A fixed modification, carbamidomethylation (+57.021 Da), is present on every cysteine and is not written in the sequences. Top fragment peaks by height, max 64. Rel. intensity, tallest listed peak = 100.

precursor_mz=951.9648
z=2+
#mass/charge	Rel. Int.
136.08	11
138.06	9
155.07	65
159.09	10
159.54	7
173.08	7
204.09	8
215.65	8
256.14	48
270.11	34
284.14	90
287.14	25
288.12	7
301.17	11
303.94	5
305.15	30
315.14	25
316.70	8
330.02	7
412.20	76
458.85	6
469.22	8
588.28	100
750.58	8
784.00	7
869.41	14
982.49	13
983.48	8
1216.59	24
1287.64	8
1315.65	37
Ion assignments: 136.08: Imm-Y | 159.09: Imm-W | 287.14: y3-18 | 288.12: y3-17 | 305.15: y3 | 412.20: internal-PWQ | 469.22: internal-PWQG | 588.28: y5 | 869.41: b7 | 982.49: b8 | 1216.59: b10 | 1315.65: b11
Plausible peptides:
1. KAFCSFQIYAVPWQGT [90%]
PTMs: only the fixed ones
Theoretical neutral mass: 1901.9134 Da
Measured neutral mass: 1901.915 Da
Specificity: one end was not made by the enzyme

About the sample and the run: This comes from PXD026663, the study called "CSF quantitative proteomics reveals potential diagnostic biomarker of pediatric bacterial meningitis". Species: Homo sapiens. The peptides come from proteins digested with trypsin. The experiment used Q Exactive as its mass spectrometer. These are deconvoluted peaks, so an ion of higher charge, the precursor included, can appear at its 1+ m/z.